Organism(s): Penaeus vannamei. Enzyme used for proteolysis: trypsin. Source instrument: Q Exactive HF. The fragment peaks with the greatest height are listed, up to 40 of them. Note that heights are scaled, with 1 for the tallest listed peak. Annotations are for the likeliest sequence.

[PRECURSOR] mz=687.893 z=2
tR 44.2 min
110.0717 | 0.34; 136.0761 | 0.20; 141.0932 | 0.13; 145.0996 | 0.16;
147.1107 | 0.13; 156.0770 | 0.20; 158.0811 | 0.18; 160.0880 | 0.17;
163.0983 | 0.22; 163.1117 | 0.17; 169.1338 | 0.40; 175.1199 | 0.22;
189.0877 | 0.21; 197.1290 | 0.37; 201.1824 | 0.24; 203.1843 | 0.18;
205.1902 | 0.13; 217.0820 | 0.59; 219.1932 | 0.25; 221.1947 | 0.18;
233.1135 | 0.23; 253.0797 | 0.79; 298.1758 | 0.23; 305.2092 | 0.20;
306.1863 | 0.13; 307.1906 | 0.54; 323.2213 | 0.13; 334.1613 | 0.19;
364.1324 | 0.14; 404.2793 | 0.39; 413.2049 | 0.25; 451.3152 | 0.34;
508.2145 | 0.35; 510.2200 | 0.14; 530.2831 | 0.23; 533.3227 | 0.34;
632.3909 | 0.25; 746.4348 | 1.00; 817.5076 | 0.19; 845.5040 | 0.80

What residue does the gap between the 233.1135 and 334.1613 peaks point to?
Gap of 101.0478 observed, consistent with residue mass 101.0477 for threonine (T).

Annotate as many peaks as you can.
- y2, 233.1135
- internal PVT, 298.1758
- y3, 334.1613
- b1, 404.2793
- internal PVTD, 413.2049
- y5, 530.2831
- b2, 533.3227
- b3, 632.3909
- b4, 746.4348
- a5, 817.5076
- b5, 845.5040

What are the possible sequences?
[+304.2054]-VEVNVPVTDV [99%]